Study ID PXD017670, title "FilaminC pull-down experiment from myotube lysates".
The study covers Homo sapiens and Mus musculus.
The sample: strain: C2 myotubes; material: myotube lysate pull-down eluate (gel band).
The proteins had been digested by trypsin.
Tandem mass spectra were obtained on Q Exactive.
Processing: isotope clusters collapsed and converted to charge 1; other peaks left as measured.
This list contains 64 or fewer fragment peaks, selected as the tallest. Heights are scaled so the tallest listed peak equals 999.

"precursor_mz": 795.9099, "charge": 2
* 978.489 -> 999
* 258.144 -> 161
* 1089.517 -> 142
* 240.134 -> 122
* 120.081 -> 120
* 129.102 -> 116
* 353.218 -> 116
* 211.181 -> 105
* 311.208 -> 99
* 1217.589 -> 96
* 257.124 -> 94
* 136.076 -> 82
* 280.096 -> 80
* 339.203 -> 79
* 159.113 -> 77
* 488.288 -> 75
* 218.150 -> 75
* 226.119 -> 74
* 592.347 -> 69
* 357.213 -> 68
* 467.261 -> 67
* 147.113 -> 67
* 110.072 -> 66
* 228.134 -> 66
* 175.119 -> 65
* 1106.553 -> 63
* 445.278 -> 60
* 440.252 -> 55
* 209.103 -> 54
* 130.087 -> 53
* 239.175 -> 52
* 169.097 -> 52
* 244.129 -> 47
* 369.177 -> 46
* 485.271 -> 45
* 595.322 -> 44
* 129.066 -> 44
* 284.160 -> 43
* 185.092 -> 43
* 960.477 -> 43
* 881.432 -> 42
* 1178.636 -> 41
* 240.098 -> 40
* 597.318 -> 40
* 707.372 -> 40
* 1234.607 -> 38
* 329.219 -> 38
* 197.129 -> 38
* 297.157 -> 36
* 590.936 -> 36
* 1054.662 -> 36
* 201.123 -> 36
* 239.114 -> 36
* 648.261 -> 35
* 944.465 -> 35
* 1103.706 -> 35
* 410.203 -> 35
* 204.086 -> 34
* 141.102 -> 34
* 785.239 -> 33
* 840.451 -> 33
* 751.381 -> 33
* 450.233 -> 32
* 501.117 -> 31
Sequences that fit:
#1 LGSVQQPSSDFNIAK, very strong
PTMs: none; Molecular formula: C69H111N19O24; Backbone bonds with an ion: 10 of 14; Observed mass: 1589.805 Da; Residues whose order the peaks leave open: L1-S3, N12-I13
Annotation:
120.081 → immonium F
129.102 → y1-H2O
130.087 → y1-NH3
147.113 → y1
185.092 → internal-PS
201.123 → y2-NH3
218.150 → y2
226.119 → internal-QP
228.134 → internal-VQ
240.134 → b3-H2O
244.129 → internal-GSV
257.124 → internal-QQ
258.144 → b3
329.219 → a4
339.203 → b4-H2O
357.213 → b4
445.278 → y4
467.261 → b5-H2O
485.271 → b5
592.347 → y5
595.322 → b6-H2O
648.261 → internal-PSSDFN
707.372 → y6
881.432 → y8
960.477 → y9-H2O
978.489 → y9
1089.517 → y10-NH3
1106.553 → y10
1217.589 → y11-NH3
1234.607 → y11